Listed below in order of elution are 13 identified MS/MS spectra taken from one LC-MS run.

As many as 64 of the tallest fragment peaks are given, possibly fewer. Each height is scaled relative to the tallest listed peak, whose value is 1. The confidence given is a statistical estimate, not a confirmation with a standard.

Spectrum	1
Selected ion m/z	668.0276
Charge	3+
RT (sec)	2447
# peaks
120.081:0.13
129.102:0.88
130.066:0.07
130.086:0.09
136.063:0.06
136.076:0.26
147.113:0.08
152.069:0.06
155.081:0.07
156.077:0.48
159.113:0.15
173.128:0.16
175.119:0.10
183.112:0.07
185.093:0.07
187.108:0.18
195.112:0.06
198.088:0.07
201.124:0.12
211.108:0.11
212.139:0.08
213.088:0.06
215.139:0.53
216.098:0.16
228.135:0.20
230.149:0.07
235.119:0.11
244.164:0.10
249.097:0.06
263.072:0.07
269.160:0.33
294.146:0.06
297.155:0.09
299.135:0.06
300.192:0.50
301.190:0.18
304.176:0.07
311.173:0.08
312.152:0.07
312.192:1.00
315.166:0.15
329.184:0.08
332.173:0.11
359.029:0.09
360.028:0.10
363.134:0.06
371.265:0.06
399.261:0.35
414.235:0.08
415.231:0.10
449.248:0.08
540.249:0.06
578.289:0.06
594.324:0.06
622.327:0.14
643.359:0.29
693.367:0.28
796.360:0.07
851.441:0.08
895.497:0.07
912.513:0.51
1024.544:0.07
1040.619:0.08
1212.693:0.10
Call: VQTVM(ox)SQATKPSSLLNGPK 99%
Mods: oxidation on M5
Chemical formula: C85H148N24O29S
Calculated monoisotopic mass: 2001.0565 Da
Explained intensity: 28%
Peak labels:
- y1-H2O, 129.102
- y1-NH3, 130.086
- y1, 147.113
- b2-NH3, 211.108
- b2, 228.135
- y2, 244.164
- y3, 301.190
- b3-H2O, 311.173
- b3-NH3, 312.152
- b3, 329.184
- y4, 415.231
- b16++, 851.441
- y9-NH3, 895.497
- y9, 912.513
- y10, 1040.619
- y12, 1212.693

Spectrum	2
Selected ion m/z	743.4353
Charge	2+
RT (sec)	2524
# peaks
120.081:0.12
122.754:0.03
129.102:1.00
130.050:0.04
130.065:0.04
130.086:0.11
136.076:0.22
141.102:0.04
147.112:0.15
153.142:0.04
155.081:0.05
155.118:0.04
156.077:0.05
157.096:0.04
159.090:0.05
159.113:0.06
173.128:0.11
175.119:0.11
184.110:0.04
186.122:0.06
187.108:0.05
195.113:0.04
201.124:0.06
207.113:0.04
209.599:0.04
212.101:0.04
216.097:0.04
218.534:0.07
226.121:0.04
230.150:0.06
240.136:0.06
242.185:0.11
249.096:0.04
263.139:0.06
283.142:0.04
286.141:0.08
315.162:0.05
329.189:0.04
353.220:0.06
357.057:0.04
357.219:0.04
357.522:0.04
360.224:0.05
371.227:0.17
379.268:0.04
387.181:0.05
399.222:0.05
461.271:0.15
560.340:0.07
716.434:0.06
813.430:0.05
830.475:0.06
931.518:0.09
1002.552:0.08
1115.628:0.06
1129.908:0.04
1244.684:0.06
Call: IKELATNGVVTNVK 99%
Mods: none
Chemical formula: C65H116N18O21
Calculated monoisotopic mass: 1484.8562 Da
Explained intensity: 50%
Peak labels:
- y1-H2O, 129.102
- y1-NH3, 130.086
- y1, 147.112
- b2, 242.185
- b3-H2O, 353.220
- y3, 360.224
- b3, 371.227
- y4, 461.271
- y5, 560.340
- y7, 716.434
- y8, 830.475
- y9, 931.518
- y10, 1002.552
- y11, 1115.628
- y12, 1244.684

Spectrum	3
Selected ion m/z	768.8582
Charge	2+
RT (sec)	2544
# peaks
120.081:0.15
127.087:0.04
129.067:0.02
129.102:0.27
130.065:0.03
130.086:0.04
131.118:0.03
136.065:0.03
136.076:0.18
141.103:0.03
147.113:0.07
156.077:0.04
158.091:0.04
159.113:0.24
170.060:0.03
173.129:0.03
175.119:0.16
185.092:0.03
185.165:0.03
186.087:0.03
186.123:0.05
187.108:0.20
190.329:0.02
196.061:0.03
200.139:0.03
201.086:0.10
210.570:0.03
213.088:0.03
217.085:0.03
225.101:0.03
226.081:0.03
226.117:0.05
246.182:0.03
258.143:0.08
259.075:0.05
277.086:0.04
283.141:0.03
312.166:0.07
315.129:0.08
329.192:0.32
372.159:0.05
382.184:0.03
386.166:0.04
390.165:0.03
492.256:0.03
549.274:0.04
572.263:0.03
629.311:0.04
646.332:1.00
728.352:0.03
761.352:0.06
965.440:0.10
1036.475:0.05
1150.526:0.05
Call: SVAENAGFDPGYPGR 99%
Mods: none
Chemical formula: C67H97N19O23
Calculated monoisotopic mass: 1535.7005 Da
Explained intensity: 72%
Peak labels:
- imm. F, 120.081
- internal-AG, 129.067
- imm. Y, 136.076
- y1-NH3, 158.091
- a2, 159.113
- y1, 175.119
- internal-DP-CO, 185.092
- internal-NA, 186.087
- b2, 187.108
- internal-AE, 201.086
- internal-DP, 213.088
- b3, 258.143
- y3-NH3, 312.166
- internal-AEN, 315.129
- y3, 329.192
- internal-AENA, 386.166
- y4, 492.256
- y5, 549.274
- b6, 572.263
- y6-NH3, 629.311
- y6, 646.332
- y7, 761.352
- y9, 965.440
- y10, 1036.475
- y11, 1150.526

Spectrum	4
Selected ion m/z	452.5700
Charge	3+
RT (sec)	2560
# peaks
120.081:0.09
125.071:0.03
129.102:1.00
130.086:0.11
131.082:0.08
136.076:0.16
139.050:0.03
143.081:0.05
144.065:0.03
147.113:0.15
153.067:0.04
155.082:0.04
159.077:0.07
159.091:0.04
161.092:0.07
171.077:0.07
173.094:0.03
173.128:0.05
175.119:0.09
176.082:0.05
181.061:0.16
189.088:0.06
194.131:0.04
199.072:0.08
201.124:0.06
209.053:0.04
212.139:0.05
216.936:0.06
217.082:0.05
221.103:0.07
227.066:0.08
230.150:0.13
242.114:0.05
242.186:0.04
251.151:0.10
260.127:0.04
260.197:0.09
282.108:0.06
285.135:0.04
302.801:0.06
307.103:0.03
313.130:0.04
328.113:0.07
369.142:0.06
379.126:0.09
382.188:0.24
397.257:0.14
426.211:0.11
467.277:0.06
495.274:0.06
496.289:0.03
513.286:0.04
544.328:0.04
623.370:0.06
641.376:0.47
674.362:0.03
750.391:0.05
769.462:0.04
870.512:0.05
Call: (pyro)-QDTSATKPFHLK 99%
Mods: cyclisation to pyroglutamate on the N-terminus
Chemical formula: C61H94N16O19
Calculated monoisotopic mass: 1354.6881 Da
Explained intensity: 52%
Peak labels:
- imm. F, 120.081
- y1-H2O, 129.102
- y1-NH3, 130.086
- y1, 147.113
- a2, 199.072
- b2-H2O, 209.053
- b2, 227.066
- y2-H2O, 242.186
- y2, 260.197
- b3, 328.113
- internal-PFH, 382.188
- y3, 397.257
- internal-PFHL, 495.274
- y4, 544.328
- y5, 641.376
- y6, 769.462
- y7, 870.512

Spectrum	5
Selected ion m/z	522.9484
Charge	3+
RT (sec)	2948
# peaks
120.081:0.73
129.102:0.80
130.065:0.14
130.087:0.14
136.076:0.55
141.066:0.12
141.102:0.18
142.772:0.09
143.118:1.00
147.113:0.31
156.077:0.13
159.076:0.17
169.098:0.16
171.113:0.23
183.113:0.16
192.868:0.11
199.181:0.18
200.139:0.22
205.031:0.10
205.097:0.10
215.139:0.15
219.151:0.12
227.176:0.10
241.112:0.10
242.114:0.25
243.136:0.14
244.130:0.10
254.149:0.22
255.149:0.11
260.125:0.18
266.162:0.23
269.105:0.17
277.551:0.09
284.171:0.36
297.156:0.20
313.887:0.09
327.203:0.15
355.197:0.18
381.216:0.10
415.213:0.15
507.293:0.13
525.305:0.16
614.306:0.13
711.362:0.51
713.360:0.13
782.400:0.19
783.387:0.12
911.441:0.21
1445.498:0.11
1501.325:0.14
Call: GLTGTLIEAPAQMHK 99%
Mods: none
Chemical formula: C68H115N19O21S
Calculated monoisotopic mass: 1565.8236 Da
Explained intensity: 50%
Peak labels:
- y1-H2O, 129.102
- y1-NH3, 130.087
- a2, 143.118
- y1, 147.113
- b2, 171.113
- internal-TGT-H2O, 242.114
- b3-H2O, 254.149
- internal-TGT, 260.125
- y2-H2O, 266.162
- y2, 284.171
- internal-PAQ, 297.156
- y3, 415.213
- b6-H2O, 525.305
- y5, 614.306
- y6, 711.362
- y7, 782.400
- y8, 911.441

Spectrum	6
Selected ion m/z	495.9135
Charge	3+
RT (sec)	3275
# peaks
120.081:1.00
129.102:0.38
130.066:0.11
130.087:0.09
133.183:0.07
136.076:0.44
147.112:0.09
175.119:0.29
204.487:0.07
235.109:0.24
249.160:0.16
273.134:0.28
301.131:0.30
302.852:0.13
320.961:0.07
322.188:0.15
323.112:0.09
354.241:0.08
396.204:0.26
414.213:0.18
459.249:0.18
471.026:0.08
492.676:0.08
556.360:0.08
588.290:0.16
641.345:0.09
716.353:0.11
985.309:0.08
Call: HYILNEQEHFR 99%
Mods: none
Chemical formula: C67H96N20O19
Calculated monoisotopic mass: 1484.7161 Da
Explained intensity: 64%
Peak labels:
- imm. F, 120.081
- imm. Y, 136.076
- y1, 175.119
- a2, 273.134
- b2, 301.131
- y2, 322.188
- b3-H2O, 396.204
- b3, 414.213
- y3, 459.249
- y4, 588.290
- b5, 641.345
- y5, 716.353

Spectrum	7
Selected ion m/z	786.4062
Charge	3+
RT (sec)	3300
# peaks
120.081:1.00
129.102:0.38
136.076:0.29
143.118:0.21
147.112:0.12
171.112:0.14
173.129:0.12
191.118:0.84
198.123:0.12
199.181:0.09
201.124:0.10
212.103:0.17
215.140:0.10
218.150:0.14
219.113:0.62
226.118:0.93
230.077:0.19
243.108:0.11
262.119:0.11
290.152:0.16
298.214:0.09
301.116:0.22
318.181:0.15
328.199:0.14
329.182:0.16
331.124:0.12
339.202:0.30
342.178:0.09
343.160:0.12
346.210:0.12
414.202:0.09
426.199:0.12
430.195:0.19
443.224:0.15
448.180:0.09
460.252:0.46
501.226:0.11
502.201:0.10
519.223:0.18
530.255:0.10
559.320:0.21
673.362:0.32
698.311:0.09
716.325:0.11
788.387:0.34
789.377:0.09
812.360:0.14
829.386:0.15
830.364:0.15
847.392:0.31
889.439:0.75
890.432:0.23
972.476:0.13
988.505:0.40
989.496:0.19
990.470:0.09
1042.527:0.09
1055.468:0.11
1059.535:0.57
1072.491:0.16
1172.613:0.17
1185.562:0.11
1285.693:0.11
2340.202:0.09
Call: AFANDLTNPQLIAVTDNVNQAK 99%
Mods: none
Chemical formula: C102H165N29O35
Calculated monoisotopic mass: 2356.2023 Da
Explained intensity: 84%
Peak labels:
- imm. F, 120.081
- y1-H2O, 129.102
- internal-AV-CO, 143.118
- y1, 147.112
- internal-AV, 171.112
- a2, 191.118
- internal-PQ-CO, 198.123
- y2-NH3, 201.124
- internal-NP, 212.103
- internal-LT, 215.140
- y2, 218.150
- b2, 219.113
- internal-PQ, 226.118
- internal-ND, 230.077
- internal-NQ, 243.108
- b3, 290.152
- internal-LIA, 298.214
- internal-AND, 301.116
- y3-H2O, 328.199
- y3-NH3, 329.182
- internal-TDN, 331.124
- internal-PQL, 339.202
- internal-VNQ, 342.178
- internal-NDL, 343.160
- y3, 346.210
- internal-VTDN, 430.195
- y4-NH3, 443.224
- internal-FAND, 448.180
- y4, 460.252
- b5-NH3, 502.201
- b5, 519.223
- y5, 559.320
- y6, 673.362
- b7-NH3, 716.325
- y7, 788.387
- b8-H2O, 829.386
- b8-NH3, 830.364
- b8, 847.392
- y8, 889.439
- y9, 988.505
- y10-NH3, 1042.527
- b10-NH3, 1055.468
- y10, 1059.535
- b10, 1072.491
- y11, 1172.613
- y12, 1285.693

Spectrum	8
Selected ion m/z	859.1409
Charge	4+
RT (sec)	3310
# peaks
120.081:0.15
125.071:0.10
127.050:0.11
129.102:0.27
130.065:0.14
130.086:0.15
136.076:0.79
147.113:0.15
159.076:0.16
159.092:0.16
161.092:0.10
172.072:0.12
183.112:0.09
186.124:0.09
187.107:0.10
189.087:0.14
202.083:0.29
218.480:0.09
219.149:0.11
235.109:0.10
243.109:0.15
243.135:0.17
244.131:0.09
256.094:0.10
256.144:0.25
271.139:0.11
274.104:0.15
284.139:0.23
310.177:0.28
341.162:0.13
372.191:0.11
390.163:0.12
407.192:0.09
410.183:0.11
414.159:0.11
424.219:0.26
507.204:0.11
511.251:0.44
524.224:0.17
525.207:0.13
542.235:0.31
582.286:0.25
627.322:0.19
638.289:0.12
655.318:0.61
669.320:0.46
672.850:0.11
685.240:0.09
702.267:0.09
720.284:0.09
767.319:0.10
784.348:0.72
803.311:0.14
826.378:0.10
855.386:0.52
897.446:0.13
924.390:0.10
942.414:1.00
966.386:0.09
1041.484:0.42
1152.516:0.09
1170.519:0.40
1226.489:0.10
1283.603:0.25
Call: TSNSGSGETYAGNVGNPWGSNIIEVSADSASNYK 90%
Mods: none
Chemical formula: C144H217N41O57
Calculated monoisotopic mass: 3432.5342 Da
Explained intensity: 81%
Peak labels:
- y1-H2O, 129.102
- y1-NH3, 130.086
- imm. Y, 136.076
- y1, 147.113
- internal-SA, 159.076
- imm. W, 159.092
- a2, 161.092
- internal-GN, 172.072
- internal-VS, 187.107
- b2, 189.087
- internal-SN, 202.083
- internal-YA, 235.109
- internal-AGN, 243.109
- internal-IE, 243.135
- internal-SGE-H2O, 256.094
- internal-PW-CO, 256.144
- internal-GNV, 271.139
- internal-SGE, 274.104
- internal-PW, 284.139
- y2, 310.177
- internal-PWG, 341.162
- b4, 390.163
- y3-NH3, 407.192
- y3, 424.219
- y4, 511.251
- internal-PWGSN, 542.235
- y5, 582.286
- internal-PWGSNI, 655.318
- y6, 669.320
- b8-H2O, 702.267
- b8, 720.284
- y7-NH3, 767.319
- y7, 784.348
- b9-H2O, 803.311
- y8, 855.386
- y9, 942.414
- b10-H2O, 966.386
- y10, 1041.484
- y11-H2O, 1152.516
- y11, 1170.519
- b13, 1226.489
- y12, 1283.603

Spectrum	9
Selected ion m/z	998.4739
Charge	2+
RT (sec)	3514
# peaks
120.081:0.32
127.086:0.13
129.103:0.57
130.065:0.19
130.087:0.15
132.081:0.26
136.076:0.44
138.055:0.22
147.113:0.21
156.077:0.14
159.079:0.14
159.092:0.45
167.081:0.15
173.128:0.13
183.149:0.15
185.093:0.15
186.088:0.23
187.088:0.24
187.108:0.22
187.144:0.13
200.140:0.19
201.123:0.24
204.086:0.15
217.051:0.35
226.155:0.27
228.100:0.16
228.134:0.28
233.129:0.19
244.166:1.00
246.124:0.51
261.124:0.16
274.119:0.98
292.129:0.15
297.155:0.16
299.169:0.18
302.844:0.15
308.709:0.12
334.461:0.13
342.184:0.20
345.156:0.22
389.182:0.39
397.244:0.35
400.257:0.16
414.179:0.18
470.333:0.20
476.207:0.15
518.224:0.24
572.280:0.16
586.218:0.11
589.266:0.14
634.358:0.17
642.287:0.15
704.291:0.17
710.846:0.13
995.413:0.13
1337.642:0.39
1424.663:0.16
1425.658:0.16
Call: SWANLSPYQEADSFGVPK 90%
Mods: none
Chemical formula: C91H130N22O29
Calculated monoisotopic mass: 1994.9374 Da
Explained intensity: 55%
Peak labels:
- imm. F, 120.081
- y1-H2O, 129.103
- y1-NH3, 130.087
- imm. Y, 136.076
- y1, 147.113
- imm. W, 159.092
- y2-H2O, 226.155
- y2, 244.166
- a2, 246.124
- b2, 274.119
- internal-SFG, 292.129
- internal-ANL, 299.169
- b3, 345.156
- internal-PYQ, 389.182
- y4, 400.257
- internal-PYQE, 518.224
- b5, 572.280
- internal-PYQEA, 589.266
- y6, 634.358
- b6-NH3, 642.287
- internal-PYQEAD, 704.291
- y12, 1337.642
- y13, 1424.663
- y13 M+1, 1425.658

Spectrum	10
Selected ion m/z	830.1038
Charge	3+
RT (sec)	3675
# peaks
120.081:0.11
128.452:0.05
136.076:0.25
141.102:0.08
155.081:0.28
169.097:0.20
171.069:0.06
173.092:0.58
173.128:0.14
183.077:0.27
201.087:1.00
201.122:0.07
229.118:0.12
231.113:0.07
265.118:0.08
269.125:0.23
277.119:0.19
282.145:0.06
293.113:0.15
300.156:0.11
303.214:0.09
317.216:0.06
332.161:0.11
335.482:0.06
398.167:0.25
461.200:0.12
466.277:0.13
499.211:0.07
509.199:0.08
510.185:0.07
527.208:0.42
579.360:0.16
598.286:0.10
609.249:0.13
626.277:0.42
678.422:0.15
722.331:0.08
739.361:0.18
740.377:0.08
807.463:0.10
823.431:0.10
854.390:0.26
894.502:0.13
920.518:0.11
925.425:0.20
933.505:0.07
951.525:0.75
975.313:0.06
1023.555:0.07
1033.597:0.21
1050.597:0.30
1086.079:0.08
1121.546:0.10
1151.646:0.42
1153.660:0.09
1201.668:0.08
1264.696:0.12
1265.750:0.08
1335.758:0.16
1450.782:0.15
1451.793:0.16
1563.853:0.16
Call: EAVPGNEEVIDAITVGSEVLYRK 99%
Mods: none
Chemical formula: C109H178N28O38
Calculated monoisotopic mass: 2487.2857 Da
Explained intensity: 68%
Peak labels:
- imm. Y, 136.076
- internal-PG, 155.081
- a2, 173.092
- internal-TV-CO, 173.128
- b2-H2O, 183.077
- b2, 201.087
- internal-TV, 201.122
- internal-EV, 229.118
- internal-PGN, 269.125
- b3-H2O, 282.145
- b3, 300.156
- y2, 303.214
- internal-PGNE, 398.167
- y3, 466.277
- internal-PGNEE, 527.208
- y4, 579.360
- internal-PGNEEV, 626.277
- y5, 678.422
- y6, 807.463
- y7, 894.502
- b9, 925.425
- y8-H2O, 933.505
- y8, 951.525
- y9, 1050.597
- y20-H2O++, 1086.079
- y10, 1151.646
- y12, 1335.758
- y13, 1450.782
- y13 M+1, 1451.793
- y14, 1563.853

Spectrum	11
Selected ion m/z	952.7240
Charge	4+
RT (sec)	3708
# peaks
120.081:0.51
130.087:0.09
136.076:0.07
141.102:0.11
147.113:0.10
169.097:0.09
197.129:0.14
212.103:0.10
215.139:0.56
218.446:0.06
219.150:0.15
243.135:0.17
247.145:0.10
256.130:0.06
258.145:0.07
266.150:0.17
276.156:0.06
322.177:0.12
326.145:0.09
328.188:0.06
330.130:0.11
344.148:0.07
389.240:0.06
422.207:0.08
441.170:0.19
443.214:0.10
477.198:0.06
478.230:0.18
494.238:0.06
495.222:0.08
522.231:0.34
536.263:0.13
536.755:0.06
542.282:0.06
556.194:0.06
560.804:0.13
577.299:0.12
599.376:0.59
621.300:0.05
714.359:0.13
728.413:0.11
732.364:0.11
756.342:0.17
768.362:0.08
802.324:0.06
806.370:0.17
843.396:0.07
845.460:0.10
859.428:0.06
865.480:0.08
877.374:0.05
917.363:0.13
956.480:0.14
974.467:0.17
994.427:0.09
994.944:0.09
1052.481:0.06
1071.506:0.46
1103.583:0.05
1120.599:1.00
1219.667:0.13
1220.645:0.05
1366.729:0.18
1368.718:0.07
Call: ELPPAPDVHELDPNNDFVDDLVFVPASHEPLLEK 90%
Mods: none
Chemical formula: C173H259N41O56
Calculated monoisotopic mass: 3806.8679 Da
Explained intensity: 70%
Peak labels:
- imm. F, 120.081
- y1-NH3, 130.087
- internal-PA-CO, 141.102
- y1, 147.113
- internal-PA, 169.097
- internal-VP, 197.129
- internal-PN, 212.103
- a2, 215.139
- internal-FV-CO, 219.150
- b2, 243.135
- internal-FV, 247.145
- internal-PAS, 256.130
- y2-H2O, 258.145
- internal-PPA, 266.150
- y2, 276.156
- b3-H2O, 322.177
- internal-PNN, 326.145
- internal-DLV, 328.188
- internal-VDD, 330.130
- internal-DDL, 344.148
- y3, 389.240
- internal-DPNN, 441.170
- internal-VDDL, 443.214
- internal-DFVD, 477.198
- internal-PPAPD, 478.230
- internal-HELD, 495.222
- internal-PASHE, 522.231
- y10++, 560.804
- internal-PPAPDV, 577.299
- y5, 599.376
- y6, 728.413
- y7, 865.480
- b9, 956.480
- y10-NH3, 1103.583
- y10, 1120.599
- y11, 1219.667
- y12, 1366.729

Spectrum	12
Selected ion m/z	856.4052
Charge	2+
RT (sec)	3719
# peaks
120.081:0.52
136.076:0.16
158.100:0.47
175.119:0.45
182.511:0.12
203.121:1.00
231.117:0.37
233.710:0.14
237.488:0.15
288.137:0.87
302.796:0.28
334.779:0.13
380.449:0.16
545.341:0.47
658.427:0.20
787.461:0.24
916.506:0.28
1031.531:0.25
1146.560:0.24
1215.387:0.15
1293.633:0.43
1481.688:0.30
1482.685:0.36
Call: MVGMFDDEEIGSLLR 99%
Mods: none
Chemical formula: C73H118N18O25S2
Calculated monoisotopic mass: 1710.7957 Da
Explained intensity: 77%
Peak labels:
- imm. F, 120.081
- y1, 175.119
- a2, 203.121
- b2, 231.117
- b3, 288.137
- y5, 545.341
- y6, 658.427
- y7, 787.461
- y8, 916.506
- y9, 1031.531
- y10, 1146.560
- y11, 1293.633
- y13, 1481.688
- y13 M+1, 1482.685

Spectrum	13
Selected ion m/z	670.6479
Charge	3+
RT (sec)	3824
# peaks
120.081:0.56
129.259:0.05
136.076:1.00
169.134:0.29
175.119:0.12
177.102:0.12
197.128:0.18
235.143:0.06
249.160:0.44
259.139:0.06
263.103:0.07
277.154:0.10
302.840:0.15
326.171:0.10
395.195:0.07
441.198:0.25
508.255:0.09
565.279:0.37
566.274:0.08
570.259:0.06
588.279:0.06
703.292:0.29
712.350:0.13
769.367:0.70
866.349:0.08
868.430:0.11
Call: YIPVEDFDYVGFGTMTR 90%
Mods: none
Chemical formula: C93H132N20O28S
Calculated monoisotopic mass: 2008.9241 Da
Explained intensity: 87%
Peak labels:
- imm. F, 120.081
- imm. Y, 136.076
- internal-PV-CO, 169.134
- y1, 175.119
- internal-PV, 197.128
- a2, 249.160
- b2-H2O, 259.139
- internal-DF, 263.103
- b2, 277.154
- internal-PVE, 326.171
- internal-PVED, 441.198
- y4, 508.255
- y5, 565.279
- internal-PVEDFD, 703.292
- y6, 712.350
- y7, 769.367
- y8, 868.430

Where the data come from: Experimental condition: material: conidial surface peptides (trypsin shaving); medium: potato dextrose agar. Protein digestion was performed with trypsin. The instrument was Q Exactive HF.